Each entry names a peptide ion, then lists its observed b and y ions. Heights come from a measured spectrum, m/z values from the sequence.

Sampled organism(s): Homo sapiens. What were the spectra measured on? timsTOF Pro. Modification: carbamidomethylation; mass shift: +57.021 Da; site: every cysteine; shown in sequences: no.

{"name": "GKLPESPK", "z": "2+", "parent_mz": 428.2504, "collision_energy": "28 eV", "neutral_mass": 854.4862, "mz": [299.208, 331.198, 460.240, 557.293, 670.377], "i": [53, 56, 53, 100, 92], "annotation": ["b(3)", "y(3)", "y(4)", "y(5)", "y(6)"]}

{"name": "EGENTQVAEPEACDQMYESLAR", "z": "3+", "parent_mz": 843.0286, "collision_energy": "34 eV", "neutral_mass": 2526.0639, "mz": [316.114, 446.272, 499.242, 531.205, 556.756, 575.315, 636.771, 659.263, 738.378, 758.332, 785.337, 829.369, 849.859, 869.419, 934.911, 958.411, 997.477, 1112.504, 1255.544, 1272.535, 1472.615, 1569.667], "i": [100, 49, 67, 85, 56, 58, 90, 92, 38, 77, 65, 30, 71, 33, 59, 61, 65, 44, 20, 26, 74, 37], "annotation": ["b(3)", "y(4)", "y(8)++", "b(5)", "y(9)++", "y(5)", "y(10)++", "b(6)", "y(6)", "b(7)", "y(13)++", "b(8)", "y(14)++", "y(7)", "y(16)++", "b(9)", "y(8)", "y(9)", "b(12)", "y(10)", "y(12)", "y(13)"]}

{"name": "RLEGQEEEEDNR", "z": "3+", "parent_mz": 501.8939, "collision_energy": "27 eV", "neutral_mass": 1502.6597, "mz": [270.192, 289.162, 399.235, 404.189, 456.257, 533.231, 584.315, 662.274, 713.358, 791.317, 842.400, 971.443], "i": [57, 35, 46, 57, 71, 26, 70, 68, 33, 100, 27, 51], "annotation": ["b(2)", "y(2)", "b(3)", "y(3)", "b(4)", "y(4)", "b(5)", "y(5)", "b(6)", "y(6)", "b(7)", "b(8)"]}

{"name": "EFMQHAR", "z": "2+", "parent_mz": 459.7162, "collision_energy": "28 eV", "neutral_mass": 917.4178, "mz": [246.156, 383.215, 408.159, 511.274, 642.314, 789.382], "i": [40, 52, 21, 69, 100, 27], "annotation": ["y(2)", "y(3)", "b(3)", "y(4)", "y(5)", "y(6)"]}

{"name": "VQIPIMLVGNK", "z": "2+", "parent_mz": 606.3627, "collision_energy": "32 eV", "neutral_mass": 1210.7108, "mz": [228.134, 341.218, 417.246, 530.330, 661.370, 682.396, 774.454, 871.507, 984.591, 1112.650], "i": [45, 48, 21, 36, 72, 20, 24, 100, 66, 18], "annotation": ["b(2)", "b(3)", "y(4)", "y(5)", "y(6)", "b(6)", "y(7)", "y(8)", "y(9)", "y(10)"]}

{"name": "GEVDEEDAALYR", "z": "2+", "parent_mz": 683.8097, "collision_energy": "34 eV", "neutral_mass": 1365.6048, "mz": [286.140, 338.182, 401.167, 451.266, 522.303, 530.209, 593.341, 659.252, 708.367, 837.410, 845.316, 966.453, 1029.437, 1081.480, 1180.548], "i": [61, 69, 52, 56, 78, 30, 77, 61, 47, 80, 21, 100, 57, 66, 59], "annotation": ["b(3)", "y(2)", "b(4)", "y(3)", "y(4)", "b(5)", "y(5)", "b(6)", "y(6)", "y(7)", "b(8)", "y(8)", "b(10)", "y(9)", "y(10)"]}

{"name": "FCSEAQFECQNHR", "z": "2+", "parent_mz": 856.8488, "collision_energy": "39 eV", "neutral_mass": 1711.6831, "mz": [308.106, 312.178, 395.138, 426.221, 554.279, 714.310, 723.277, 843.353, 870.345, 990.421, 1118.480, 1318.559, 1405.591], "i": [99, 75, 84, 45, 68, 91, 100, 70, 64, 98, 83, 51, 55], "annotation": ["b(2)", "y(2)", "b(3)", "y(3)", "y(4)", "y(5)", "b(6)", "y(6)", "b(7)", "y(7)", "y(8)", "y(10)", "y(11)"]}